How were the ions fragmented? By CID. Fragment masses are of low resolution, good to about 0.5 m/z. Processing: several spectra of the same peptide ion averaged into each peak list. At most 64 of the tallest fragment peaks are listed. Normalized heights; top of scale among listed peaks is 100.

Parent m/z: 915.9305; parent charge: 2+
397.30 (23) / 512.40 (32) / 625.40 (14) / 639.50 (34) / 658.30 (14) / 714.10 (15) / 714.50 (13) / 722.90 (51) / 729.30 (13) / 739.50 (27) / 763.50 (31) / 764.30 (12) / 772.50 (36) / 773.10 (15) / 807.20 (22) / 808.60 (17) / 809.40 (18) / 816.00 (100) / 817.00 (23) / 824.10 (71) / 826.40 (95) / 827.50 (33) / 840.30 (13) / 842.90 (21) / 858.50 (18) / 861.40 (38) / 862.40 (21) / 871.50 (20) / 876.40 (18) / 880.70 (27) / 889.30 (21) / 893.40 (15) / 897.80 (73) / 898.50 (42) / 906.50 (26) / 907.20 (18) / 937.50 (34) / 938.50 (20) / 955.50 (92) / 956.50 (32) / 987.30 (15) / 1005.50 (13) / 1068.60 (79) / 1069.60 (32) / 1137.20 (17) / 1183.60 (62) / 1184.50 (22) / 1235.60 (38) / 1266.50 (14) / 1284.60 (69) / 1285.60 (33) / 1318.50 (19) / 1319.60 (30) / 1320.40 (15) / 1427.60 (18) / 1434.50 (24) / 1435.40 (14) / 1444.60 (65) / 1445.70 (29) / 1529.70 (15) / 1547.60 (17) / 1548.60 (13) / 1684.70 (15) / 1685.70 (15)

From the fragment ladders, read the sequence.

The precursor's neutral mass is 1829.846 Da, given m/z 915.9305 and charge 2+.

The y ions, taken from the C-terminus, build up from water plus a proton (19.018):
y? 397.30: +378.28 = a gap that this step does not resolve
y? 512.40: +115.10 = D
y? 625.40: +113.00 = L/I
y? 739.50: +114.10 = N
y? 826.40: +86.90 = S
y? 955.50: +129.10 = E
y? 1068.60: +113.10 = L/I
y? 1183.60: +115.00 = D
y? 1284.60: +101.00 = T
y? 1444.60: +160.00 = a mass that would fit C + G
Between the last y ion and the whole peptide (MH+): 386.25 = a gap that this step does not resolve

From the N-terminus, the b series, with one proton (1.007) as its origin:
b? 763.50: +762.49 = a gap that this step does not resolve
b? 876.40: +112.90 = L/I
b? 1005.50: +129.10 = E
b? 1319.60: +314.10 = a mass that would fit K/Q + W
b? 1434.50: +114.90 = D
b? 1547.60: +113.10 = L/I
b? 1684.70: +137.10 = H
Last b ion to whole peptide (MH+, less water): 128.14 = K/Q

Combined: {386.25}{160.00}TDLESNLDLH(K/Q). These steps give only the mass of each gap. Mass does not tell L from I, so L stands for either.

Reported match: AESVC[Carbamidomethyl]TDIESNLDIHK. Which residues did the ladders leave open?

AESV accounts for the 386.25 gap (calc. 386.180).
C[Carbamidomethyl] accounts for the 160.00 gap (calc. 160.031).
The whole peptide comes to 1829.847 Da, against 1829.846 measured.

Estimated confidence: 99%
Peak labels: y14^2 = 816.00; y7 = 826.40; y8 = 955.50; y9 = 1068.60; y11 = 1284.60; y12 = 1444.60; y10 = 1183.60; y12^2 = 722.90; y13^2 = 772.50; y7 M+1 = 827.50; y11 M+1 = 1285.60; y9 M+1 = 1069.60; y8 M+1 = 956.50; y4 = 512.40; b7 = 763.50; b12 = 1319.60; y12 M+1 = 1445.70; y6 = 739.50; y15^2 = 880.70; b13 = 1434.50; y3 = 397.30; y10 M+1 = 1184.50; b15^2 = 842.90; y7-17 = 809.40; parent-18^2 = 907.20; b8 = 876.40; y12-17 = 1427.60; b8-18 = 858.50; b14 = 1547.60; b9-18 = 987.30; b15 = 1684.70; b12 M+1 = 1320.40; b15 M+1 = 1685.70; b14-18 = 1529.70; b13 M+1 = 1435.40; y5 = 625.40; b9 = 1005.50; b14 M+1 = 1548.60